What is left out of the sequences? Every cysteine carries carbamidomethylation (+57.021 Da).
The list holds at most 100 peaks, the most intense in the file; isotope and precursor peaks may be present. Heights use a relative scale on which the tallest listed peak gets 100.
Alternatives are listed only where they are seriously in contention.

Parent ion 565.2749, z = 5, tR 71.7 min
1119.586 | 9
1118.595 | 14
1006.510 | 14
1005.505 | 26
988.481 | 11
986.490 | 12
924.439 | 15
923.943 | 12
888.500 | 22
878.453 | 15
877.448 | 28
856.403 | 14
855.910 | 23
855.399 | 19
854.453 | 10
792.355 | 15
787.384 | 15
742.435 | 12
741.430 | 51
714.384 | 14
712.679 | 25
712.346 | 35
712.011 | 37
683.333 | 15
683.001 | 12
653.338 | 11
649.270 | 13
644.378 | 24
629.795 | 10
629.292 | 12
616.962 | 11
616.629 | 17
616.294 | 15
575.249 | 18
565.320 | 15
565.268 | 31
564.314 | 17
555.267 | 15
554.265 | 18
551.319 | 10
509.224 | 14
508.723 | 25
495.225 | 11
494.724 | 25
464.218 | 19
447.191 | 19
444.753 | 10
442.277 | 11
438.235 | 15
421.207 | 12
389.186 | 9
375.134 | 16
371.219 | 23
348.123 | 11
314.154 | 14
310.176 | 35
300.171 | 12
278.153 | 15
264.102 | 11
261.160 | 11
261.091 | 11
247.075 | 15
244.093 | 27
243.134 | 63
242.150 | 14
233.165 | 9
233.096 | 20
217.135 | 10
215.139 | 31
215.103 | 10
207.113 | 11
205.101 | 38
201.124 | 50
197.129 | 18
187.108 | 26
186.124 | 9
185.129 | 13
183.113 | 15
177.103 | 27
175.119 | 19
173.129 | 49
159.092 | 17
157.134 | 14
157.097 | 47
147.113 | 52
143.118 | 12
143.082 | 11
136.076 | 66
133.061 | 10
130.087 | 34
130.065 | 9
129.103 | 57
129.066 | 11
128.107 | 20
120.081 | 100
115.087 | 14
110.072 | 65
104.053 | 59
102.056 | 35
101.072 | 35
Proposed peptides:
1. VTMDQLSTVHHEMGHIQYYLQYK isolated at M+1 | 90%
Monoisotopic mass: 2820.3364 Da
Matched intensity: 45%
Bond coverage: 14 of 22
From protein: Angiotensin-converting enzyme (ACE, P12821)
Protein positions: 380-402
Organism: Homo sapiens
Observed mass: 2821.338 Da (M+1 peak)
Order not fixed by the main ion series: V1-T2, M3-D4, T8-V9, H10-H15
What each peak is: 101.07 Q immonium, 102.06 E immonium, 104.05 M immonium, 110.07 H immonium, 129.10 y1-H2O, 130.09 y1-NH3, 136.08 Y immonium, 147.11 y1, 173.13 a2, 183.11 b2-H2O, 201.12 b2, 310.18 y2, 314.15 b3-H2O, 348.12 internal-TMD, 375.13 internal-MDQ, 421.21 y3-NH3, 438.24 y3, 447.19 b4, 551.32 y4, 575.25 b5, 616.29 y14+++, 616.63 y14+++ iso1, 616.96 y14+++ iso2, 683.00 y16+++, 683.33 y16+++ iso1, 712.01 y17+++, 712.35 y17+++ iso1, 712.68 y17+++ iso2, 714.38 y5, 877.45 y6, 878.45 y6 iso1, 923.94 y14++, 924.44 y14++ iso1, 988.48 y7-NH3, 1005.51 y7, 1006.51 y7 iso1, 1118.60 y8

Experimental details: The origin of the sample is Homo sapiens. Sample details: material: kidney tissue; method: LC-MS/MS, Q Exactive HF. Digestion was done with trypsin. Fragmentation: HCD.